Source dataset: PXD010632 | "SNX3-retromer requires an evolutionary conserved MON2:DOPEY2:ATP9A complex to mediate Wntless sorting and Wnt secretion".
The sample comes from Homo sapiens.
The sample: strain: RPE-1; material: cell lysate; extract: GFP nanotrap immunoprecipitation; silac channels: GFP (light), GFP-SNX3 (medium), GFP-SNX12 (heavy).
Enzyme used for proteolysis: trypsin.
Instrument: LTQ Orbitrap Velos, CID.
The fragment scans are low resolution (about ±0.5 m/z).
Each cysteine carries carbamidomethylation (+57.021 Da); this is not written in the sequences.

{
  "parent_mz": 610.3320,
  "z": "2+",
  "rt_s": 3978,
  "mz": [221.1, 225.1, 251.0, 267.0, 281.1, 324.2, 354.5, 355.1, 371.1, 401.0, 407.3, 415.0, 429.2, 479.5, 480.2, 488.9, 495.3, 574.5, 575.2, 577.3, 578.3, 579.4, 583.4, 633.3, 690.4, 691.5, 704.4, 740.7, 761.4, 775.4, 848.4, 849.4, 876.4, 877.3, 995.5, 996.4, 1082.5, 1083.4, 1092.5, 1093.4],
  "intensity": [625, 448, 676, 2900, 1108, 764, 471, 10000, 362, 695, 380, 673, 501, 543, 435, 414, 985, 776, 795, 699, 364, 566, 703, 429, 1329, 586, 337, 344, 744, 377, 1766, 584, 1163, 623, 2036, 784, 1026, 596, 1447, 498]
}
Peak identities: b3-NH3 (355.1), y9 (995.5), y8 (848.4), y6 (690.4), y10 (1082.5), y9 M+1 (996.4), y7 (761.4), y10 M+1 (1083.4), y6 M+1 (691.5), y8 M+1 (849.4), b2 (225.1), y5 (633.3), y3 (407.3)
First choice: HSFSAGPELLR[Label:13C(6)]
How sure: high
Modifications: a heavy SILAC label on R11
Elemental formula: C48[13C]6H84N16O16
Monoisotopic mass: 1218.6452 Da
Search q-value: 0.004
Species: Homo sapiens
Precursor neutral mass: 1218.649 Da